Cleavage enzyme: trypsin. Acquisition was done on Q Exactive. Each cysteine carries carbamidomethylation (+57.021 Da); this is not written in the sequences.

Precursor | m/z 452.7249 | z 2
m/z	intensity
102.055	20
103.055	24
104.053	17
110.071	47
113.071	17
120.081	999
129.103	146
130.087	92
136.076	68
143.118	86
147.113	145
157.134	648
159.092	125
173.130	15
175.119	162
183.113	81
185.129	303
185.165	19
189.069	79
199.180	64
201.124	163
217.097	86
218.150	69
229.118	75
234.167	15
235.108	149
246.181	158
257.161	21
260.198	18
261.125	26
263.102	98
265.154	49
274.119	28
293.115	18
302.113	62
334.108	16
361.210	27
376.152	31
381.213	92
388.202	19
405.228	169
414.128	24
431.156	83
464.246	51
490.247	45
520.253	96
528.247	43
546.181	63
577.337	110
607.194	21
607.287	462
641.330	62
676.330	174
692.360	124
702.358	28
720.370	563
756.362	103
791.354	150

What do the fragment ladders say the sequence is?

The uncharged mass of the precursor at m/z 452.7249 (2+) is 903.435 Da.

y ladder from the C-terminus, baseline water + proton = 19.018:
y1 147.113: +128.095 = K
y2 246.181: +99.068 = V
y3 361.210: +115.029 = D
y4 490.247: +129.037 = E
y5 676.330: +186.083 = W
y6 791.354: +115.024 = D
Delta (MH+ - last y): 113.09 = L/I

The peptide comes out as LDWEDVK, calculated mass 903.434 Da. Caveat: nothing in these steps tells L from I.

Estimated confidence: 99%
What each peak is: 102.06: imm E; 129.10: y1-H2O; 130.09: y1-NH3; 147.11: y1; 159.09: imm W; 201.12: a2; 229.12: b2; 246.18: y2; 361.21: y3; 490.25: y4; 676.33: y5; 791.35: y6